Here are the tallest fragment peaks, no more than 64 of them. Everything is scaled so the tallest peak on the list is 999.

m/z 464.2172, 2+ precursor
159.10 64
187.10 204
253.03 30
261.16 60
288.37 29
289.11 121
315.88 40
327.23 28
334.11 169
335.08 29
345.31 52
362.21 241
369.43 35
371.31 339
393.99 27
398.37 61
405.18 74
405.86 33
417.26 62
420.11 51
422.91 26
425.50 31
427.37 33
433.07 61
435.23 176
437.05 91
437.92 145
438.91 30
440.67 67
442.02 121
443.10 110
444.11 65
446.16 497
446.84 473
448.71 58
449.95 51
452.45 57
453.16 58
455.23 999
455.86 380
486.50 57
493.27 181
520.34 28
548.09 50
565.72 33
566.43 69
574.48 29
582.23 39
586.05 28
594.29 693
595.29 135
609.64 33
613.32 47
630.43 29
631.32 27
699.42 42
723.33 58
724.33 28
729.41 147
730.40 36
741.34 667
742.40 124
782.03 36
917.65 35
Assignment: DAFTMTNK
How sure: 99%
Elemental formula: C39H62N10O14S
Monoisotopic mass: 926.4168 Da
Mass error: +3.3 ppm
Matched intensity: 53%
Protein match: Hydroxymethylglutaryl-CoA synthase (Tb08.11J15.640, Q57YL2)
Organism: Trypanosoma brucei
Neutral mass: 926.420 Da
Order not fixed by the main ion series: D1-A2, N7-K8
Peak assignments: 455.23 = p-H2O++, 594.29 = y(5), 741.34 = y(6), 371.31 = y(6)++, 362.21 = y(3), 187.10 = b(2), 493.27 = y(4), 435.23 = b(4), 334.11 = b(3), 595.29 = y(5) isotope, 742.40 = y(6) isotope, 159.10 = a(2), 417.26 = b(4)-H2O, 261.16 = y(2), 723.33 = y(6)-H2O

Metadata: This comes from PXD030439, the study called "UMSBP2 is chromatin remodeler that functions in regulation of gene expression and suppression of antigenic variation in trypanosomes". This sample is of Trypanosoma brucei origin. Sample conditions: material: cell lysate; treatment: affinity pull-down with TbUMSBP2 bait; extract: high-salt eluate, SDS-PAGE gel band, tryptic digest. Digestion was done with trypsin. The spectra come from LTQ Orbitrap, and fragmentation was by CID. Fragments were measured at unit resolution, so match them within 0.5 m/z.